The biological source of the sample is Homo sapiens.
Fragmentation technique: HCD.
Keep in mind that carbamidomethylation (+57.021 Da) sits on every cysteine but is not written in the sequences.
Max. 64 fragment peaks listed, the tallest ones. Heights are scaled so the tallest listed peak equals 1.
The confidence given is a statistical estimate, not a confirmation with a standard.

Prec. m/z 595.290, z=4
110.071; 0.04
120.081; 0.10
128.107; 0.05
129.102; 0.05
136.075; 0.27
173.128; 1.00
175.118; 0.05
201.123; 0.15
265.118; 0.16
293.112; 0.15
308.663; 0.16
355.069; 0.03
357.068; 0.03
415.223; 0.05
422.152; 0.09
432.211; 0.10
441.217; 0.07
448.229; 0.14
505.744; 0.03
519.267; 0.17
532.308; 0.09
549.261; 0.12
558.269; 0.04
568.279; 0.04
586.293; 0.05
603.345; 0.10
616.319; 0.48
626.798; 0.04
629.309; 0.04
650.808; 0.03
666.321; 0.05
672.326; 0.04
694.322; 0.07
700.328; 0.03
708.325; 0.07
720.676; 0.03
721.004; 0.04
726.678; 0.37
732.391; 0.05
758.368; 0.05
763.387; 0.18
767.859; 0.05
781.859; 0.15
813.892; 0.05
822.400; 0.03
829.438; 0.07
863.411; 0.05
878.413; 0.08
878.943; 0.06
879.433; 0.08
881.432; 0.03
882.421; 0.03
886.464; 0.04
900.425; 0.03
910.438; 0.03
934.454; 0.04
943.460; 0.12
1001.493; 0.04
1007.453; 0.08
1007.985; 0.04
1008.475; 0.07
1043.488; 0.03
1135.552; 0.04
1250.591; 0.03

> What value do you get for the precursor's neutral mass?
2377.131 Da, found by subtracting 1.00728 from the m/z and multiplying the difference by 4.

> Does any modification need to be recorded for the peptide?
No, none.

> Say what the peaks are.
175.12 = y1; 448.23 = y3; 519.27 = y4; 616.32 = y5; 308.66 = y5++; 763.39 = y6; 878.41 = y7; 1007.45 = y8; 1135.55 = y9; 568.28 = y9++; 694.32 = y11++; 758.37 = y12++; 822.40 = y13++; 878.94 = y14++; 586.29 = y14+++; 943.46 = y15++; 629.31 = y15+++; 1007.99 = y16++; 672.33 = y16+++; 726.68 = y17+++; 201.12 = b2; 863.41 = b7; 813.89 = y13-NH3++; 934.45 = y15-H2O++; 173.13 = a2; 265.12 = YE-CO internal; 293.11 = YE internal; 422.15 = YEE internal; 110.07 = H immonium; 120.08 = F immonium; 136.08 = Y immonium

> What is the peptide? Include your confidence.
1. SIYEELQKHDKEDFPASWR (0.99)
Likely also present: HFHGTSLTFSMQDGPEAGQTVK [z=4] - 532.31 = y5; 603.35 = y6; 732.39 = y7; 829.44 = y8; 886.46 = y9; 1001.49 = y10